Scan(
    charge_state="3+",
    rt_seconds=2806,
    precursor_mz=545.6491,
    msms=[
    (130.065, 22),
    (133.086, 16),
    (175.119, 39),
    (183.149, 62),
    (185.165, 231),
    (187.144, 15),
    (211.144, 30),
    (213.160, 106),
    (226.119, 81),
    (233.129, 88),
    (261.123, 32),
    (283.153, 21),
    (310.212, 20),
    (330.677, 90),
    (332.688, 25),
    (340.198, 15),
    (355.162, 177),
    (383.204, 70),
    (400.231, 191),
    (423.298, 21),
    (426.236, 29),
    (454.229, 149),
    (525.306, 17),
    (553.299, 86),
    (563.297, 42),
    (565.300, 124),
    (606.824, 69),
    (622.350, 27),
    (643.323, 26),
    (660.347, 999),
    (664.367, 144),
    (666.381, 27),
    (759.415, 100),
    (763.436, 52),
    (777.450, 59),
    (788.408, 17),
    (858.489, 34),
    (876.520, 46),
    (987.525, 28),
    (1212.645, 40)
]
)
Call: VLPIPQQ[Deamidated]VVPYPQR [90%]; or VLPIPQ[Deamidated]QVVPYPQR [5%]
The peaks do not settle the modification site.
Chemical formula: C77H123N19O20
Calculated monoisotopic mass: 1633.9192 Da
Error: +3.8 ppm
Matched intensity: 92%
Protein match: Beta-casein (CSN2, P05814)
Position in protein: 176-189
Species: Homo sapiens
Residues the ladder does not order: V1-L2, P5-Q6, P12-Q13
Matched peaks (top candidate): 175.119 y1, 400.231 y3, 563.297 y4, 660.347 y5, 330.677 y5 2+, 759.415 y6, 858.489 y7, 987.525 y8, 1212.645 y10, 606.824 y10 2+, 213.160 b2, 310.212 b3, 423.298 b4, 777.450 b7, 876.520 b8, 383.204 y3-NH3, 643.323 y5-NH3, 185.165 a2, 183.149 int LP-CO, 211.144 int LP, 226.119 int PQ, 233.129 int PY-CO, 261.123 int PY, 355.162 int PQQ[Deamidated], 454.229 int PQQ[Deamidated]V, 553.299 int PQQ[Deamidated]VV, 565.300 int PIPQQ[Deamidated], 664.367 int PIPQQ[Deamidated]V

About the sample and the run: The sample was taken from Homo sapiens. Proteolytic enzyme: trypsin. These are HCD spectra.